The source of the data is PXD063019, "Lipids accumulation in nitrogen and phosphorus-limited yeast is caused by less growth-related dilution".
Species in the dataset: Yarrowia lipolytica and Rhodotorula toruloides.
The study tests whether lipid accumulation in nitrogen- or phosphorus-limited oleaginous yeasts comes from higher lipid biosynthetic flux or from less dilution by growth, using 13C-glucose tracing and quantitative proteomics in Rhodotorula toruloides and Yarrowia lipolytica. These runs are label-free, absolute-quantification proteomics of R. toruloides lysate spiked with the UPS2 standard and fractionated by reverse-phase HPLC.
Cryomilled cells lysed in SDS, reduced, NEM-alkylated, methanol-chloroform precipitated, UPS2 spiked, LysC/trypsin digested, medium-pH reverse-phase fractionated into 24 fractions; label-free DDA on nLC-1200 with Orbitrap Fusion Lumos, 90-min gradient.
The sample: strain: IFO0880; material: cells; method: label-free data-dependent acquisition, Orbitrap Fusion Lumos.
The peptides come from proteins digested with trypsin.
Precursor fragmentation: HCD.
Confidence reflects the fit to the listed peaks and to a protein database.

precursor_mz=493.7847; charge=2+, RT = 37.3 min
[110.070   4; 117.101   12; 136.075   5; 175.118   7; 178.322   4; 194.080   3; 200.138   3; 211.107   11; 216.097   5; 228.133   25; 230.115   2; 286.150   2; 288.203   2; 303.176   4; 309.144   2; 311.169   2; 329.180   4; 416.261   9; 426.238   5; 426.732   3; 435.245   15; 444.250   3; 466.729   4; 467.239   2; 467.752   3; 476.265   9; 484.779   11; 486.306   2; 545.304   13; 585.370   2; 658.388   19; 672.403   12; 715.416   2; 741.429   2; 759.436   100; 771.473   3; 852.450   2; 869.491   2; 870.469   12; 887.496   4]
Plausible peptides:
1. VQTLELQR [99%]
Calculated mass: 985.5556 Da; Mass error: -0.8 ppm; Matched intensity: 74%; Cleavages seen: 7 of 7; Measured neutral mass: 985.555 Da; Residues whose order the peaks leave open: none
Ions assigned: 759.44 [y6], 228.13 [b2], 658.39 [y5], 435.25 [y7-H2O²⁺], 545.30 [y4], 870.47 [y7-NH3], 484.78 [precursor-H2O²⁺], 211.11 [b2-NH3], 416.26 [y3], 175.12 [y1], 303.18 [y2], 887.50 [y7], 329.18 [b3], 200.14 [a2], 444.25 [y7²⁺], 311.17 [b3-H2O], 741.43 [y6-H2O], 869.49 [y7-H2O], 230.12 [QT internal], 286.15 [y2-NH3]